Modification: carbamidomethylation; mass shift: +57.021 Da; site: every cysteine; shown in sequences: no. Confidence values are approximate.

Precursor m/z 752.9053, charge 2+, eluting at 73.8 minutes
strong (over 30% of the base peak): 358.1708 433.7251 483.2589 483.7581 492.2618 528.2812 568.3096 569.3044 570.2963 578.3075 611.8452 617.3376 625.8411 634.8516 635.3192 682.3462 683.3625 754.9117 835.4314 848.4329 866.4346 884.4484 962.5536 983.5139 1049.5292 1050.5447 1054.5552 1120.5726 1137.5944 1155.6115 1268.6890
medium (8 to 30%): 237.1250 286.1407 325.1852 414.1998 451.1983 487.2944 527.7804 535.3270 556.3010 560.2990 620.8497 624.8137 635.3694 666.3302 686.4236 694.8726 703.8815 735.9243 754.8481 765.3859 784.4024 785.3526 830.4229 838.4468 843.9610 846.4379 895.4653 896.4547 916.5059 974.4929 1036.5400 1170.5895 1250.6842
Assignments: y2 237.1250, internal PIN 325.1852, b3 358.1708, b8-H2O^2 433.7251, b9-H2O^2 483.2589, b9-H2O^2 isotope 483.7581, b9^2 492.2618, b10^2 527.7804, b10^2 isotope 528.2812, b5 568.3096, b11-H2O^2 569.3044, b11^2 578.3075, b12-H2O^2 625.8411, b12^2 634.8516, b6 682.3462, b7-H2O 765.3859, b8-H2O 866.4346, b8 884.4484, b9 983.5139, b10-H2O 1036.5400, b10 1054.5552, b11-H2O 1137.5944, b11 1155.6115, b12-H2O 1250.6842, b12 1268.6890
Candidates, best first:
1. NKDPINTTVATLFA	99%
Modifications: none
Monoisotopic mass: 1503.7933 Da
Error: +1.8 ppm
Matched intensity: 50%
Precursor neutral mass: 1503.796 Da
Cleavage: one end was not made by the enzyme
Stretches of unproven order: N1-D3, P4-I5, F13-A14

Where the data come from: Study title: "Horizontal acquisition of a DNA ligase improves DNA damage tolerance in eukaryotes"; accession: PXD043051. The sample derives from Adineta vaga. Sample conditions: material: whole animal soluble protein extract. Digestion enzyme: trypsin. The data come from timsTOF Pro.